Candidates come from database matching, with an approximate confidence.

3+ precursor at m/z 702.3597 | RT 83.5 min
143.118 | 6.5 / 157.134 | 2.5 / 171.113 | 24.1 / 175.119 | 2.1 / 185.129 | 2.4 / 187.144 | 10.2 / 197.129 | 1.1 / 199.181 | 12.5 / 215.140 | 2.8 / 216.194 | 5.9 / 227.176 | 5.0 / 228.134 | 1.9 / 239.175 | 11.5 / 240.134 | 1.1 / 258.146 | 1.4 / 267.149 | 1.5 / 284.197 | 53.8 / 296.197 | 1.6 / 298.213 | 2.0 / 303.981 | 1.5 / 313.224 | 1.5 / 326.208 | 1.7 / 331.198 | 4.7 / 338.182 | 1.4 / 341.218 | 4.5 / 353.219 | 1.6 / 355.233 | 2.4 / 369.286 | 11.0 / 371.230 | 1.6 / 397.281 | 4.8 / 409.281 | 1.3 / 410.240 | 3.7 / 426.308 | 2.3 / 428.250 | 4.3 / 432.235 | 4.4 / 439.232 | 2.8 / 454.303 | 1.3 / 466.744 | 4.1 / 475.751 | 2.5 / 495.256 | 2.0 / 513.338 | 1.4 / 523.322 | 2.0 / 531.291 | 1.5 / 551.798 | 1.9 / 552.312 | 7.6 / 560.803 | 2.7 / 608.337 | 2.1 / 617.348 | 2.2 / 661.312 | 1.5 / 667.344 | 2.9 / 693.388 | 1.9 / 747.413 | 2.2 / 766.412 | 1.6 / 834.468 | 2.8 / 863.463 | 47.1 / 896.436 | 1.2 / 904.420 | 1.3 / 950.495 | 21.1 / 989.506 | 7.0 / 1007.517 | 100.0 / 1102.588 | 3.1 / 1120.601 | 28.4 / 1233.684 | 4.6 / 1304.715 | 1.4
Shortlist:
- LSTGVC(cam)SGQLLGLDSSQGGIR [highly likely, 85%]
Modifications: carbamidomethylation on C6
Calculated mass: 2104.0583 Da
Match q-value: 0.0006
Species: Bos taurus
Order not shown by the fragments: L1-Q9, L13-I20
Peak labels:
y1: 175.119
y9 2+: 466.744
y10: 989.506
y10 2+: 495.256
y11: 1102.588
y11 2+: 551.798
y12 2+: 608.337
Likely also present: VALIGSPVDLTYR/2 at m/z 702.40, with b2 171.113, b3 284.197, y2 338.182, b4 397.281, y3 439.232, b5 454.303, y4 552.312, y5 667.344, y6 766.412, y7 863.463, y8 950.495, y9 1007.517, y10 1120.601, y11 1233.684

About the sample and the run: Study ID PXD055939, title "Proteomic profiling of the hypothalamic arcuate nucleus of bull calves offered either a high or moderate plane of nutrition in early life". The biological material was derived from Bos taurus. The sample: material: hypothalamic arcuate nucleus. Digestion was done with trypsin. How were the spectra acquired? On Q Exactive HF, using HCD.